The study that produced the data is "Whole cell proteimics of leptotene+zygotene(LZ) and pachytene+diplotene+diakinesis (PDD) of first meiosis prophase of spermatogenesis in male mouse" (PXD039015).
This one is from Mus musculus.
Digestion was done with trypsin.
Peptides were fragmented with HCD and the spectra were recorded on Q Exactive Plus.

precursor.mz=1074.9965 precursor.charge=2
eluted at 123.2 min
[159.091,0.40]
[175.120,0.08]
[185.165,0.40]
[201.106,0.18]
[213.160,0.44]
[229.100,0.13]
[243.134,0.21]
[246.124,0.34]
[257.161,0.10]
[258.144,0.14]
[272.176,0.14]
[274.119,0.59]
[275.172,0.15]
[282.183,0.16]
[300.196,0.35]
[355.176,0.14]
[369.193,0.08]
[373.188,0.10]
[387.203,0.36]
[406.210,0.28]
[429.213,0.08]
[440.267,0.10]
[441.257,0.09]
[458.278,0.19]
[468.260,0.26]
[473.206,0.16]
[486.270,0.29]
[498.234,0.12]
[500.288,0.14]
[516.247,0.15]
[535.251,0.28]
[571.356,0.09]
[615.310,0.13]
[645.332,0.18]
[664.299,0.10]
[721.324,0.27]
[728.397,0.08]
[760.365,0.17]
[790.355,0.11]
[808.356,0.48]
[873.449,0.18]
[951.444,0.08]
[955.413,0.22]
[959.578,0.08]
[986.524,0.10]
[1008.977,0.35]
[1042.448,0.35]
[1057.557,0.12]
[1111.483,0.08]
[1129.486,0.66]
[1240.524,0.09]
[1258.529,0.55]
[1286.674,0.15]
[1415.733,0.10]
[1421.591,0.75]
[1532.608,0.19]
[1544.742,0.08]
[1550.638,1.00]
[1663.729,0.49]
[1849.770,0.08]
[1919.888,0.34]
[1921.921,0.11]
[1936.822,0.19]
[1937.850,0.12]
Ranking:
  IVSWLEYESSFSGEEMQK (0.99)
Mods: none
Formula: C96H141N21O33S
Precursor error: +2.9 ppm
Intensity explained: 77%
Bonds covered: 15 of 17
Protein match: Peptidyl-prolyl cis-trans isomerase FKBP4 (Fkbp4, P30416)
Observed mass: 2147.978 Da
Assigned peaks:
159.091  Imm-W
185.165  a2
213.160  b2
243.134  LE internal
246.124  SW-28 internal
257.161  y2-18
258.144  y2-17
274.119  SW internal
275.172  y2
282.183  b3-18
300.196  b3
355.176  VSW-18 internal
369.193  SWL-18 internal
373.188  VSW internal
387.203  SWL internal
406.210  y3
429.213  WLE internal
458.278  a4
468.260  b4-18
486.270  b4
516.247  SWLE internal
535.251  y4
664.299  y5
721.324  y6
728.397  b6
790.355  y7-18
808.356  y7
873.449  b7-18
955.413  y8
1042.448  y9
1111.483  y10-18
1129.486  y10
1240.524  y11-18
1258.529  y11
1421.591  y12
1532.608  y13-18
1550.638  y13
1663.729  y14
1849.770  y15
1936.822  y16